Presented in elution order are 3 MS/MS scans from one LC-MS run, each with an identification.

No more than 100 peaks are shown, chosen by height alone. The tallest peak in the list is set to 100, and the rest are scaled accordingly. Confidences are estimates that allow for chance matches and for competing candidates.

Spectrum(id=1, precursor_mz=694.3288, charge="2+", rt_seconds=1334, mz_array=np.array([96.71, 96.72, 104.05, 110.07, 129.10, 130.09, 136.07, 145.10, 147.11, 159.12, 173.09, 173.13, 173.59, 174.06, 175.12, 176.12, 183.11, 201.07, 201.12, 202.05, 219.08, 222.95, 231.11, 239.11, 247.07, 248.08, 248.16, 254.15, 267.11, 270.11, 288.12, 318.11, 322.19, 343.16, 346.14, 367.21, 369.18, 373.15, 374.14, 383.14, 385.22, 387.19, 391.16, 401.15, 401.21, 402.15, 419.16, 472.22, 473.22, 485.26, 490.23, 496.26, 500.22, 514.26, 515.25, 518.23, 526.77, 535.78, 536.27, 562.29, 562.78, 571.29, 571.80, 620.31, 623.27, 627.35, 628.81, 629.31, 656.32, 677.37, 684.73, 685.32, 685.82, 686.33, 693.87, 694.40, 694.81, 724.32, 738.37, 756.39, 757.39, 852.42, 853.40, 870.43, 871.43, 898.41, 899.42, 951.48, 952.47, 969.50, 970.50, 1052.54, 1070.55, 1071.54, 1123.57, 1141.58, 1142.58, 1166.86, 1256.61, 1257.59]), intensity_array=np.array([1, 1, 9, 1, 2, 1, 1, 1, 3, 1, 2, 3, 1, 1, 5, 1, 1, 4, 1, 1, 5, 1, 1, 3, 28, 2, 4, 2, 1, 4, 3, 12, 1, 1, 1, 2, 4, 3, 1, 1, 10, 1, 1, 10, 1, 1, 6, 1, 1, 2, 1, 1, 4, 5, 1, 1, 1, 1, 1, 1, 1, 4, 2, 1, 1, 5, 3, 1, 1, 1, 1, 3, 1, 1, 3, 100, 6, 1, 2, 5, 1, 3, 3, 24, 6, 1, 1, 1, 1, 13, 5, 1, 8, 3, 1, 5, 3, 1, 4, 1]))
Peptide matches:
1. MDATVNELEHTK, probability 0.99
Chemical formula: C57H94N16O22S
Backbone bonds with an ion: 11 of 11
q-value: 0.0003
Protein match: Protein disulfide-isomerase (PSYICH_LOCUS9341, A0A9P0GF67)
Neutral mass: 1386.643 Da
Matched peaks:
  104.05 M immonium
  110.07 H immonium
  129.10 y1-H2O
  130.09 y1-NH3
  145.10 internal AT-CO
  147.11 y1
  173.09 internal AT
  173.13 internal TV-CO
  183.11 internal TV-H2O
  201.12 internal TV
  219.08 a2
  239.11 internal HT
  247.07 b2
  248.08 b2 13C
  248.16 y2
  267.11 internal EH
  270.11 internal DAT-H2O
  288.12 internal DAT
  318.11 b3
  343.16 internal VNE
  367.21 y3-H2O
  385.22 y3
  387.19 internal DATV
  401.15 b4-H2O
  402.15 b4-H2O 13C
  419.16 b4
  485.26 y8++
  490.23 a5
  496.26 y4-H2O
  500.22 b5-H2O
  514.26 y4
  518.23 b5
  526.77 y9-H2O++
  535.78 y9++
  536.27 y9++ 13C
  562.29 y10-H2O++
  562.78 y10-NH3++
  571.29 y10++
  571.80 y10++ 13C
  627.35 y5
  628.81 y11++
  629.31 y11++ 13C
  685.32 parent-H2O++
  685.82 parent-H2O++ 13C
  686.33 parent-H2O++ 13C2
  738.37 y6-H2O
  756.39 y6
  757.39 y6 13C
  852.42 y7-H2O
  853.40 y7-NH3
  870.43 y7
  871.43 y7 13C
  951.48 y8-H2O
  952.47 y8-NH3
  969.50 y8
  970.50 y8 13C
  1052.54 y9-H2O
  1070.55 y9
  1123.57 y10-H2O
  1141.58 y10
  1142.58 y10 13C
  1256.61 y11

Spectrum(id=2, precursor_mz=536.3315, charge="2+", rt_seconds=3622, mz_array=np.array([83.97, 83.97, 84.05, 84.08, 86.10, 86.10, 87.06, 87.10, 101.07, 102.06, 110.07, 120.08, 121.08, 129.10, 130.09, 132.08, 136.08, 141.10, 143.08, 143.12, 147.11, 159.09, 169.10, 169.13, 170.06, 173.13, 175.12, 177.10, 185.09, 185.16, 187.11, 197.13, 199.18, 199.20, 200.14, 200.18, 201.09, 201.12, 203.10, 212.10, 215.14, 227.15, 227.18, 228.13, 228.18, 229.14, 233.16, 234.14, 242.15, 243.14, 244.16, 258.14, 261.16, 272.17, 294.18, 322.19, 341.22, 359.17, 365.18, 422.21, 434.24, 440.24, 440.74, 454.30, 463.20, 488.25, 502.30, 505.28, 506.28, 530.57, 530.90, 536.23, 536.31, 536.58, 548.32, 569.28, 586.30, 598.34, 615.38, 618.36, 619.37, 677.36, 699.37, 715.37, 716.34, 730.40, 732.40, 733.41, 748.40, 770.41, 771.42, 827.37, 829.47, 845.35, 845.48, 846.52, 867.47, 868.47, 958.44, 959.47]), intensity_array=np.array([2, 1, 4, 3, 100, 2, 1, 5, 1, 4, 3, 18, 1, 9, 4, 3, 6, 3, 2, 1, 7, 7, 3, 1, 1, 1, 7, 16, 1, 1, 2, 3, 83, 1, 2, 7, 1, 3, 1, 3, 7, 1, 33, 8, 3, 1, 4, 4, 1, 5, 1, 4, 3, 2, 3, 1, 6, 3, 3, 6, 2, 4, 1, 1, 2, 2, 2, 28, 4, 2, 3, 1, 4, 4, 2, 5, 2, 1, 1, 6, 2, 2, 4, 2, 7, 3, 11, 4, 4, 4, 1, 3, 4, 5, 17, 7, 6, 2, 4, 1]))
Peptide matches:
1. LIINLPNFK, probability 0.99
Chemical formula: C52H86N12O12
Backbone bonds with an ion: 6 of 8
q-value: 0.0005
Protein match: Proteasome subunit beta (PSYICH_LOCUS4045, A0A9P0CL60)
Neutral mass: 1070.648 Da
Matched peaks:
  84.08 K-NH3 immonium
  86.10 L/I immonium
  87.06 N immonium
  87.10 L/I immonium 13C
  120.08 F immonium
  121.08 F immonium 13C
  129.10 y1-H2O
  130.09 y1-NH3
  147.11 y1
  199.18 a2
  200.14 internal IN-CO
  200.18 a2 13C
  212.10 internal PN
  227.18 b2
  228.13 internal IN
  228.18 b2 13C
  229.14 internal IN 13C
  294.18 y2
  341.22 internal IIN
  359.17 internal PNF
  454.30 b4
  488.25 y4-NH3
  505.28 y4
  506.28 y4 13C
  618.36 y5
  715.37 y6-NH3
  732.40 y6
  733.41 y6 13C
  845.48 y7
Another precursor seems to contribute: ILEFFGMSK (2+), giving y2 234.14, y3 365.18, y4 422.21, y5 569.28, y6 716.34

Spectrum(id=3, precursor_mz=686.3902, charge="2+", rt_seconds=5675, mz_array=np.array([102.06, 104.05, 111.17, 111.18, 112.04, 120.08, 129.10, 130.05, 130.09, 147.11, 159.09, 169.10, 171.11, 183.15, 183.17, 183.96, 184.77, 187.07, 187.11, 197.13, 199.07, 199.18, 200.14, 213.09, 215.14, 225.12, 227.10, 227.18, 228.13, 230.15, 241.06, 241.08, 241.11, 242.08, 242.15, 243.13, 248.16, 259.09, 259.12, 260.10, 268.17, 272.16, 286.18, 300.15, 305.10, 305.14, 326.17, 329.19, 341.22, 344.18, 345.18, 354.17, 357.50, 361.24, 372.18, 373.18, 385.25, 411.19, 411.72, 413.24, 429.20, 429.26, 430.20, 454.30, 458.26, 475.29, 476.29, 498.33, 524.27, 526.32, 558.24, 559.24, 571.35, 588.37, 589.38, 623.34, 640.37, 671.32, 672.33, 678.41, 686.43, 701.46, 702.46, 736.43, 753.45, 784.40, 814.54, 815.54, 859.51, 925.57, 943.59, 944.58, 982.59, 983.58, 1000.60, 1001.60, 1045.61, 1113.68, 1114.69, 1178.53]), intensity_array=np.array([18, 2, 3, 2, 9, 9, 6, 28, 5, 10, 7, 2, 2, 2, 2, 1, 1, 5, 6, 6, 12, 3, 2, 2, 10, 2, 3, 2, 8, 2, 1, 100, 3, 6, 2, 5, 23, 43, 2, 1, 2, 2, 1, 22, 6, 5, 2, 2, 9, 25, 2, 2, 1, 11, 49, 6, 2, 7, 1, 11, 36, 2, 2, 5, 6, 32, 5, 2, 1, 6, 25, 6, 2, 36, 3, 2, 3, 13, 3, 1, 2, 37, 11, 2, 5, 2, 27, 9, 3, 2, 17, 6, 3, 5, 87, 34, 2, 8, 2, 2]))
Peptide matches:
1. (ac)-SEIGEILLNLTK, probability 0.99
Chemical formula: C61H106N14O21
Backbone bonds with an ion: 11 of 11
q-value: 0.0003
Protein match: Uncharacterized protein (PSYICH_LOCUS922, A0A9P0CGQ8)
Neutral mass: 1370.766 Da
Matched peaks:
  102.06 a1
  129.10 y1-H2O
  130.05 b1
  130.09 y1-NH3
  147.11 y1
  171.11 internal IG
  187.07 internal GE
  197.13 internal LT-H2O
  199.18 internal IL-CO
  200.14 internal LN-CO
  215.14 internal LT
  225.12 internal EI-H2O
  227.18 internal IL
  228.13 internal LN
  230.15 y2-H2O
  241.08 b2-H2O
  242.08 b2-H2O 13C
  243.13 internal EI
  248.16 y2
  259.09 b2
  260.10 b2 13C
  300.15 internal EIG
  341.22 internal LLN
  344.18 a3
  345.18 a3 13C
  354.17 b3-H2O
  361.24 y3
  372.18 b3
  373.18 b3 13C
  411.19 b4-H2O
  429.20 b4
  430.20 b4 13C
  454.30 internal ILLN
  458.26 y4-NH3
  475.29 y4
  476.29 y4 13C
  558.24 b5
  559.24 b5 13C
  571.35 y5-NH3
  588.37 y5
  589.38 y5 13C
  671.32 b6
  672.33 b6 13C
  701.46 y6
  702.46 y6 13C
  784.40 b7
  814.54 y7
  815.54 y7 13C
  925.57 y8-H2O
  943.59 y8
  944.58 y8 13C
  982.59 y9-H2O
  983.58 y9-NH3
  1000.60 y9
  1001.60 y9 13C
  1113.68 y10
  1114.69 y10 13C

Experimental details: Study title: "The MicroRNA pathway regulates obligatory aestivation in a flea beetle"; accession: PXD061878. Sample species: Psylliodes chrysocephalus. Experimental condition: material: whole body, adult females (pool of 4). Digestion enzyme: trypsin. Recorded with HCD fragmentation (instrument: Q Exactive).